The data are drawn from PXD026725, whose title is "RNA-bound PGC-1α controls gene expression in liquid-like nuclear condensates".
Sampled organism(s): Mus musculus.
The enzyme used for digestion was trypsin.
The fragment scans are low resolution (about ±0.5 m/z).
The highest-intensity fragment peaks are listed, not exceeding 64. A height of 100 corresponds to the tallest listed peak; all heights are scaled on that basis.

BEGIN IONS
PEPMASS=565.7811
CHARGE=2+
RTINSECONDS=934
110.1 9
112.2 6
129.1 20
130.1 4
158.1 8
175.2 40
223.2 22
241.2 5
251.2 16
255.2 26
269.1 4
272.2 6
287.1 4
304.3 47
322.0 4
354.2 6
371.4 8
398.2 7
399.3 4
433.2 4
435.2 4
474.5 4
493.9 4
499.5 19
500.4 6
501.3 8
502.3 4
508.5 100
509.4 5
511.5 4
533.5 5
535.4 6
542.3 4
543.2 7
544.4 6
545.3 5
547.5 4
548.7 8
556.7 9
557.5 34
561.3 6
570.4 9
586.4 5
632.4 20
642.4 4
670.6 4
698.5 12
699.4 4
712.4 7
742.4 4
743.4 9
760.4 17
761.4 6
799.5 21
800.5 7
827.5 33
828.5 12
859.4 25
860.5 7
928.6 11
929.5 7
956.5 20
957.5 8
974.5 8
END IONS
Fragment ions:
158.1 → y1-NH3+
175.2 → y1+
255.2 → b2-NH3+
272.2 → b2+
287.1 → y2-NH3+
304.3 → y2+
354.2 → b3-NH3+
371.4 → b3+
433.2 → y3+
499.5 → y8-H2O++ or b4+
508.5 → y8++
556.7 → parent-H2O++
561.3 → y4+
570.4 → b5+
632.4 → y5+
698.5 → b6+
699.4 → b6+ iso1
742.4 → y6-H2O+
743.4 → y6-NH3+
760.4 → y6+
761.4 → y6+ iso1
799.5 → a7+
827.5 → b7+
828.5 → b7+ iso1
859.4 → y7+
860.5 → y7+ iso1
928.6 → a8+
956.5 → b8+
957.5 → b8+ iso1
Sequence: DRVQAQEER
Certainty: almost certain, 99%
Alternative assignments: none
Mods: none; Monoisotopic mass: 1129.5476 Da; Precursor error: +0.0 ppm; Matched intensity: 65%; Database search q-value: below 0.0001; Protein: Coronin-6 (Coro6, Q920M5); Neutral mass: 1129.548 Da; Residues whose order the peaks leave open: none